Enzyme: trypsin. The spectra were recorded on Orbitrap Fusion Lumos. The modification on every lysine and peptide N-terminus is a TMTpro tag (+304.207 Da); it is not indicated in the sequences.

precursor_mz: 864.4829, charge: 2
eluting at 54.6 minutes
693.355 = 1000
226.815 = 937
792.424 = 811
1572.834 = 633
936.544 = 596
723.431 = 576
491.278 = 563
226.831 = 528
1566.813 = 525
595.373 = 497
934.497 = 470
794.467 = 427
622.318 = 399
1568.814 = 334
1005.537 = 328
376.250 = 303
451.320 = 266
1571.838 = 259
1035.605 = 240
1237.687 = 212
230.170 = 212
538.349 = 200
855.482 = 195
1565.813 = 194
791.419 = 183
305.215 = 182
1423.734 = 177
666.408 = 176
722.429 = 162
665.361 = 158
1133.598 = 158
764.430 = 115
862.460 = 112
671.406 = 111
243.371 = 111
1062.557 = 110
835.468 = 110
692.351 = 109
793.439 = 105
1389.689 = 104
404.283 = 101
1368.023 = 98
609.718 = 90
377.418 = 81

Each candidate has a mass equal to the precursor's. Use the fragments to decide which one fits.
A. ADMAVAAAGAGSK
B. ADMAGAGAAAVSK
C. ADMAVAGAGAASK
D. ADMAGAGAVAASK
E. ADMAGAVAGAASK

(A)

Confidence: firm
Fragment assignments:
- 451.320: y1
- 538.349: y2
- 595.373: y3
- 666.408: y4
- 723.431: y5
- 794.467: y6
- 936.544: y8
- 1035.605: y9
- 1237.687: y11
- 376.250: b1
- 491.278: b2
- 622.318: b3
- 693.355: b4
- 792.424: b5
- 934.497: b7
- 1005.537: b8
- 1062.557: b9
- 1133.598: b10
- 665.361: a4
- 764.430: a5
- 855.482: prec-H2O^2+
- 305.215: tag ion